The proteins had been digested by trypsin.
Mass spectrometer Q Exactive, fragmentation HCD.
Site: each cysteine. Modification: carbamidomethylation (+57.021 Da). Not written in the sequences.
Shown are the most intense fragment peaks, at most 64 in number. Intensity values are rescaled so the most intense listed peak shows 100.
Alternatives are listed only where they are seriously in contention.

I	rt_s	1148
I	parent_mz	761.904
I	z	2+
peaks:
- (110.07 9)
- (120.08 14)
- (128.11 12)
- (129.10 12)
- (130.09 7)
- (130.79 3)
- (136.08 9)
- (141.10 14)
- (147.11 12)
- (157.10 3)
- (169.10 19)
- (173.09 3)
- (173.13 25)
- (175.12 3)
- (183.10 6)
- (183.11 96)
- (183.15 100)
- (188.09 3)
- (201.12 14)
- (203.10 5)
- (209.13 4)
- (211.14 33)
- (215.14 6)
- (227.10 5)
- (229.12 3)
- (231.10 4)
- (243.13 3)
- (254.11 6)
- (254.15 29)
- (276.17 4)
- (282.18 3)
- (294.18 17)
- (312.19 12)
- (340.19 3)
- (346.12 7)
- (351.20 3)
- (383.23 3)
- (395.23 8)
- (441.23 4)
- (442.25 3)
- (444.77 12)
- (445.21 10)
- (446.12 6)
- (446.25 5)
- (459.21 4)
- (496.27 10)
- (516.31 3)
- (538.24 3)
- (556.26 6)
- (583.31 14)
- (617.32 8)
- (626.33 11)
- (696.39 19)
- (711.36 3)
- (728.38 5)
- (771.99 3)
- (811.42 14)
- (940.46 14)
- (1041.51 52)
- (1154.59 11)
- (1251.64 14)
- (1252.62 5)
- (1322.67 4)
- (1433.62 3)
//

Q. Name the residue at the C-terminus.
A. Lysine, i.e. K.

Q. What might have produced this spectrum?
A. VTAPITEN[Deamidated]LSTTFK (prob. 0.99)

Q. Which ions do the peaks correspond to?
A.
* 120.08 = Imm-F
* 129.10 = y1-H2O
* 130.09 = y1-NH3
* 141.10 = internal AP-CO
* 147.11 = y1
* 169.10 = internal AP
* 173.09 = internal TA
* 173.13 = a2
* 183.11 = b2-H2O
* 183.15 = internal PI-CO
* 201.12 = b2
* 203.10 = internal TT
* 211.14 = internal PI
* 215.14 = internal IT
* 229.12 = internal N[Deamidated]L
* 231.10 = internal TE
* 254.15 = b3-H2O
* 276.17 = y2-H2O
* 282.18 = internal API
* 294.18 = y2
* 312.19 = internal PIT
* 346.12 = internal TEN[Deamidated]
* 351.20 = b4-H2O
* 383.23 = internal TAPI
* 395.23 = y3
* 441.23 = internal PITE
* 459.21 = internal ITEN[Deamidated]
* 496.27 = y4
* 556.26 = internal PITEN[Deamidated]
* 583.31 = y5
* 617.32 = y11-H2O^2+
* 626.33 = y11^2+
* 696.39 = y6
* 811.42 = y7
* 940.46 = y8
* 1041.51 = y9
* 1154.59 = y10
* 1251.64 = y11
* 1322.67 = y12

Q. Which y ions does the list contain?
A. y1, y2, y3, y4, y5, y6, y7, y8, y9, y10, y11 and y12.

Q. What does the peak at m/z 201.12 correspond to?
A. m/z 201.12 corresponds to b2, i.e. the first 2 residues (VT), charge 1+.

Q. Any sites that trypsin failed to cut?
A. No.

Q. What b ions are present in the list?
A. b2.